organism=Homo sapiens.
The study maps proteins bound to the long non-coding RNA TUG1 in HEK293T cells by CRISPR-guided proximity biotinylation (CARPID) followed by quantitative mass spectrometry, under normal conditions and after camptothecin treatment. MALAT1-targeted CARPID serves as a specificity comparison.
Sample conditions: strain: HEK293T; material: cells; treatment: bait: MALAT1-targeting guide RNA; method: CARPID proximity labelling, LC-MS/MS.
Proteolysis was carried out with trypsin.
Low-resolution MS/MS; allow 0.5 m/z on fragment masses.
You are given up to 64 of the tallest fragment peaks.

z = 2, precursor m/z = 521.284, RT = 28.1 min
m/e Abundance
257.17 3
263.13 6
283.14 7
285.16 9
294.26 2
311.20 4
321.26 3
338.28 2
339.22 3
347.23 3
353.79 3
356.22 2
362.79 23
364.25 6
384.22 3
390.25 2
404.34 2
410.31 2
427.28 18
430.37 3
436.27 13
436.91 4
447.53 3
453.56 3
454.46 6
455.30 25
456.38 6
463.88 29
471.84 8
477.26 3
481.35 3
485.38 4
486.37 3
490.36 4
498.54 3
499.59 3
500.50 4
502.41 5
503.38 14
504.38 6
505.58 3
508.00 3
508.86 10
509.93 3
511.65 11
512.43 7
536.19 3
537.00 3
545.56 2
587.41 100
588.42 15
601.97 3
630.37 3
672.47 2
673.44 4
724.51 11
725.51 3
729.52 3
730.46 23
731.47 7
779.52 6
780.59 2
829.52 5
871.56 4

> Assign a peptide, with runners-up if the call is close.
VAFHPARPF (firm)

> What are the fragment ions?
263.13 = y2 | 362.79 = y6^2 | 427.28 = a4 | 436.27 = y7^2 | 455.30 = b4 | 456.38 = b4+i | 490.36 = y4 | 587.41 = y5 | 588.42 = y5+i | 724.51 = y6 | 725.51 = y6+i | 779.52 = b7 | 780.59 = b7+i | 871.56 = y7

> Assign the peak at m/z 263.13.
m/z 263.13 corresponds to y2, i.e. the last 2 residues (PF), charge 1+.